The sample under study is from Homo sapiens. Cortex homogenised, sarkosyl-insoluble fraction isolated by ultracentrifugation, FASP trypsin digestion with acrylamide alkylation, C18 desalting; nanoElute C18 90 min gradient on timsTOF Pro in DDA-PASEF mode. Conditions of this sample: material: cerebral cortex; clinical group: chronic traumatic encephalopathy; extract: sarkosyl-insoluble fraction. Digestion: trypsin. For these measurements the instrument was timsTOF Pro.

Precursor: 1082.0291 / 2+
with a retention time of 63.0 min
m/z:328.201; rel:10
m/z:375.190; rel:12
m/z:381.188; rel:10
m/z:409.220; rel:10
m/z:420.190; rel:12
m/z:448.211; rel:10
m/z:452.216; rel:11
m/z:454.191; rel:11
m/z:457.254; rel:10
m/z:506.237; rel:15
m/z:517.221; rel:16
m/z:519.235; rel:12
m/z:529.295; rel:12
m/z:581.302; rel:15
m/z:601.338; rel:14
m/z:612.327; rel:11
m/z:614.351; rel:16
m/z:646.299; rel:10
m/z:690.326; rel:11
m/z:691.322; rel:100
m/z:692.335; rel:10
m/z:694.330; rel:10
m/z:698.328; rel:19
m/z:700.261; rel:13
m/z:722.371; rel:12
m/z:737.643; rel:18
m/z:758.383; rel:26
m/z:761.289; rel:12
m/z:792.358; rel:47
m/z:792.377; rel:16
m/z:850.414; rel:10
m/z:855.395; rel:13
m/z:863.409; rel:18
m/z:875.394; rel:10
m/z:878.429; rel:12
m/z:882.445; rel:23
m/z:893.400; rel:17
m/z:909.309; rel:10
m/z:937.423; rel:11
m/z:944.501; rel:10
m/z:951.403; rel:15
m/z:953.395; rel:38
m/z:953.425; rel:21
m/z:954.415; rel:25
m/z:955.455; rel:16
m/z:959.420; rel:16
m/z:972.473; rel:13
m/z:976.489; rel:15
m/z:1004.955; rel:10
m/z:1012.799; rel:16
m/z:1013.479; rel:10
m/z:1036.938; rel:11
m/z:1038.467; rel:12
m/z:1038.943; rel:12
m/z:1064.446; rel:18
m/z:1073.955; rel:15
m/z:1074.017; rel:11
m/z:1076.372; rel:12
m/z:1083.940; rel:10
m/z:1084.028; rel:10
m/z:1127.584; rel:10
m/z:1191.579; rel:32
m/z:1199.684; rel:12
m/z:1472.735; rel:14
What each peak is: 691.322 = y6 | 792.358 = y7 +T | 863.409 = y8 +A | 976.489 = y9 +L | 1191.579 = y12 +GSA | 758.383 = b6 | 972.473 = b8 +DV | 1472.735 = b14 | 694.330 = y14-H2O²⁺ | 612.327 = b5-H2O | 855.395 = b7-H2O | 955.455 = b8-NH3
Suggested sequence: IQC[Propionamide]TLQDVGSALATPC[Propionamide]SSAR, very likely
Theoretical neutral mass: 2162.0460 Da
Mass error: -1.1 ppm
Matched intensity: 31%
Backbone bonds with an ion: 6 of 19
Organism: Homo sapiens
Observed mass: 2162.044 Da
Residues the ladder does not order: I1-Q6, D7-V8, G9-A11, P15-R20